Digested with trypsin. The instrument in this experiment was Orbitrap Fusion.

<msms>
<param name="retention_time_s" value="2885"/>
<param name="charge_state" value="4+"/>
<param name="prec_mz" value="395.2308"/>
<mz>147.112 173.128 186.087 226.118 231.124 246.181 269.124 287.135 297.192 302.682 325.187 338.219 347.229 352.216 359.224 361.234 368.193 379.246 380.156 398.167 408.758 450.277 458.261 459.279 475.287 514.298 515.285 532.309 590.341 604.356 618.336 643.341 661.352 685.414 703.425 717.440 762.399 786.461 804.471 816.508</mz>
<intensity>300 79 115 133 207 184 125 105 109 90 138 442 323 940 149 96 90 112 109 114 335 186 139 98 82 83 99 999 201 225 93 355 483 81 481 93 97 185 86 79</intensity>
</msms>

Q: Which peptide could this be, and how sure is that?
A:
* IKHPGAVLTEGQTVK 0.99

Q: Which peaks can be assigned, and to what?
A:
147.112 y1 +K
246.181 y2 +V
347.229 y3 +T
475.287 y4 +Q
532.309 y5 +G
661.352 y6 +E
762.399 y7 +T
379.246 b3 +IKH
604.356 b6 +PGA
302.682 b6²⁺
703.425 b7 +V
352.216 b7²⁺
816.508 b8 +L
408.758 b8²⁺
459.279 b9²⁺ +T
458.261 y4-NH3
514.298 y5-H2O
515.285 y5-NH3
643.341 y6-H2O
361.234 b3-H2O
685.414 b7-H2O
450.277 b9-H2O²⁺
186.087 internal-GQ
226.118 internal-PGA
269.124 internal-GQT-H2O
287.135 internal-GQT
325.187 internal-PGAV

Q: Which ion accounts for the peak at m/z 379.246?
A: m/z 379.246 is assigned as b3, that is, the first 3 residues (IKH), charge 1+.

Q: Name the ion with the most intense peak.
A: m/z 532.309 is identified as y5, representing the last 5 residues (GQTVK), charge 1+.